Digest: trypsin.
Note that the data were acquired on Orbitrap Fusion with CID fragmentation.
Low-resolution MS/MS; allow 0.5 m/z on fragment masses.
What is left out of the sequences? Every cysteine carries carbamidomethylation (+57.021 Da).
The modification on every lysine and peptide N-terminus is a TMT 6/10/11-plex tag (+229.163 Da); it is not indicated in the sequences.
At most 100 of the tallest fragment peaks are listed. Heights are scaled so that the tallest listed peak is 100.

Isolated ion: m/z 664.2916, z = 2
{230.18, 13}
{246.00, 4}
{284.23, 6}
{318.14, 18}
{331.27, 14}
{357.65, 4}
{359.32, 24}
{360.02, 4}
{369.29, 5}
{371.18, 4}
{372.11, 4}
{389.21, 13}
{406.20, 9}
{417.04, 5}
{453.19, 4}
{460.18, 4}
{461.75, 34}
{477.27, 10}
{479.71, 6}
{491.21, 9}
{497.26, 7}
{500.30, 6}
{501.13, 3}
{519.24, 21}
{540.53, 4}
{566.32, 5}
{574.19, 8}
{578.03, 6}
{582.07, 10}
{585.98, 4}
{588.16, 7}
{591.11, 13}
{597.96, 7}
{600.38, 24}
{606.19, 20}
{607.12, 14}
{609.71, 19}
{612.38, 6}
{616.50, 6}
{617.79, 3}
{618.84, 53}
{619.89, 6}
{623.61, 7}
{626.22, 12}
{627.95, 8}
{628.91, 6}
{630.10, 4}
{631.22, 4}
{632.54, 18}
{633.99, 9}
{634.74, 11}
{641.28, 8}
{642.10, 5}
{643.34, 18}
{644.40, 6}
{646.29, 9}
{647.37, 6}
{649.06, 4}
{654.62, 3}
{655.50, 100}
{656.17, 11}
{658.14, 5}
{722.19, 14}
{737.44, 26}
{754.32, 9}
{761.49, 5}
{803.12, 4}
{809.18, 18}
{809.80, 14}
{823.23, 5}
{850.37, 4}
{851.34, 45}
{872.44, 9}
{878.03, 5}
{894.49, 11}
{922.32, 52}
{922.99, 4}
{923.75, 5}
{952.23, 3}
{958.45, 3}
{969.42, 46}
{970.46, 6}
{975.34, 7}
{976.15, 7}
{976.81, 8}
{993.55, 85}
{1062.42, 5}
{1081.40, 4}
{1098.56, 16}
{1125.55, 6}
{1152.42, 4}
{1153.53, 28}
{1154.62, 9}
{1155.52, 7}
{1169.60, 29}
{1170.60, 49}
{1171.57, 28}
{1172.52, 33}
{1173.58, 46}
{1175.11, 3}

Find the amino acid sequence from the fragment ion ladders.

Precursor record: m/z 664.2916 | charge 2+ | neutral mass 1326.569 Da.

The y ladder begins at 19.018 (water plus a proton) and is read from the C-terminus:
y(n) 406.20: +387.18 = unidentified residues
y(n) 477.27: +71.07 = A
y(n) 591.11: +113.84 = N
y(n) 722.19: +131.08 = M
y(n) 809.18: +86.99 = S
y(n) 969.42: +160.24 = C(+57.02)
Delta (MH+ - last y): 358.16 = E with the terminal +229.16

b ladder as read from the N-terminus, with a proton (1.007) as the base:
b1 359.32: +358.31 = E with the terminal +229.16
b2 519.24: +159.92 = C(+57.02)
b3 606.19: +86.95 = S
b4 737.44: +131.25 = M
b5 851.34: +113.90 = N
b6 922.32: +70.98 = A
b7 993.55: +71.23 = A
b8 1153.53: +159.98 = C(+57.02)
MH+ - H2O - last b ion: 156.04 = R

The peptide assignment is ECSMNAACR, for which the calculated mass is 1326.568 Da.

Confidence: very high, 99%
Matched peaks: 318.14 y2-NH3 | 331.27 a1 | 359.32 b1 | 389.21 y3-NH3 | 406.20 y3 | 460.18 y4-NH3 | 477.27 y4 | 491.21 a2 | 519.24 b2 | 588.16 b3-H2O | 591.11 y5 | 606.19 b3 | 655.50 precursor-H2O++ | 722.19 y6 | 737.44 b4 | 809.18 y7 | 851.34 b5 | 922.32 b6 | 969.42 y8 | 970.46 y8 isotope | 993.55 b7 | 1153.53 b8 | 1154.62 b8 isotope